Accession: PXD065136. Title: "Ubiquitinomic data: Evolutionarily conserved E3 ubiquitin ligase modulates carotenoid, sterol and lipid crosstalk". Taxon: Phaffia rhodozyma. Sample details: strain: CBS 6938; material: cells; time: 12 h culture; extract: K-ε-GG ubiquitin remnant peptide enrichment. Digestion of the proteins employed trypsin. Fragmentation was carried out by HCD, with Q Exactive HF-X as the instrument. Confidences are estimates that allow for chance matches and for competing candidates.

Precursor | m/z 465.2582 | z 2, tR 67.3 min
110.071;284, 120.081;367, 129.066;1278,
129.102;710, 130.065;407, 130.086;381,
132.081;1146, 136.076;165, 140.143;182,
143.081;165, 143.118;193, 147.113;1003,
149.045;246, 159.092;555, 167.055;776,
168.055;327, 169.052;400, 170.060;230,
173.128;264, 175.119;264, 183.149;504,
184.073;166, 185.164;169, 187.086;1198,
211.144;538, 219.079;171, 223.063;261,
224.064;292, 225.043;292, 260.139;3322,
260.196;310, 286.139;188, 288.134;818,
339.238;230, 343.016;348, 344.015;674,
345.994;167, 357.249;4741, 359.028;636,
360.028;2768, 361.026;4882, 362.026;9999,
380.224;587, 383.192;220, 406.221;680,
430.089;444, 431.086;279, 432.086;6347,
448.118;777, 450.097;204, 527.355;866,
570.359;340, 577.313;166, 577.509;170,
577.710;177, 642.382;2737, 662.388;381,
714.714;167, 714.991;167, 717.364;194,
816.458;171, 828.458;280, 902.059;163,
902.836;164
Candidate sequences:
- TWDGIPLK (near certain, 99%)
Modified residues: none; Precursor mass error: +0.0 ppm; Explained intensity: 30%; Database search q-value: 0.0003; Protein: Dihydrofolate reductase (A0A0F7SGG4); Neutral mass: 928.502 Da; Order taken from the database: G4-I5
Annotated peaks:
- 147.113: y1
- 260.196: y2
- 357.249: y3
- 527.355: y5
- 642.382: y6
- 828.458: y7
- 288.134: b2
- 129.102: y1-H2O
- 130.086: y1-NH3
- 339.238: y3-H2O
- 406.221: y7-NH3++
- 260.139: a2
- 286.139: int. DGI
- 383.192: int. DGIP
- 159.092: imm W